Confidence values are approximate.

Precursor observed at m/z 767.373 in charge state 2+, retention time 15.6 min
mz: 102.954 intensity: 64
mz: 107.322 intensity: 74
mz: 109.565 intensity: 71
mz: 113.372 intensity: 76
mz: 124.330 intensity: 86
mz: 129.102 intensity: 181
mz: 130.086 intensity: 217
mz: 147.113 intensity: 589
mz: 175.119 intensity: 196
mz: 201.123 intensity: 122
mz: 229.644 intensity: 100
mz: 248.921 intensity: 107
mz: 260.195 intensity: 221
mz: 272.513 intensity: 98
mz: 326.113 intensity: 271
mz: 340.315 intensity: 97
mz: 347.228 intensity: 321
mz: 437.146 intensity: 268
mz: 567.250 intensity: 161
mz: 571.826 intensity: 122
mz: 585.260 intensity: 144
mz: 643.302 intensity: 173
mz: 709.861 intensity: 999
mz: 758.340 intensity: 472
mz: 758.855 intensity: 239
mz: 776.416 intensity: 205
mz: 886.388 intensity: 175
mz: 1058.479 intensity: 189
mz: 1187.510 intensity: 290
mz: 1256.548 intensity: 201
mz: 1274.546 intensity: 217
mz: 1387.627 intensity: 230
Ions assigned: 147.113: y1, 260.195: y2, 347.228: y3, 776.416: y7, 709.861: y12++, 643.302: b5, 758.340: b6, 886.388: b7, 1058.479: b9, 1187.510: b10, 1274.546: b11, 1387.627: b12, 129.102: y1-H2O, 130.086: y1-NH3, 585.260: b10-H2O++, 1256.548: b11-H2O, 201.123: a2, 758.855: p-NH3++
Proposed sequence: DLREEDQTAESIK
Posterior probability: 99%
Chemical formula: C62H104N18O27; Monoisotopic mass: 1532.7318 Da; Explained intensity: 74%; Bond coverage: 8 of 12; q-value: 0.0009; Measured neutral mass: 1532.731 Da

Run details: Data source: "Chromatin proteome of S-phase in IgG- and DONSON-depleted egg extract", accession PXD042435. Taxonomy: Xenopus laevis. Sample conditions: material: egg extract replicating chromatin; fraction: band 06. Digested with trypsin. MS used: Orbitrap Fusion Lumos.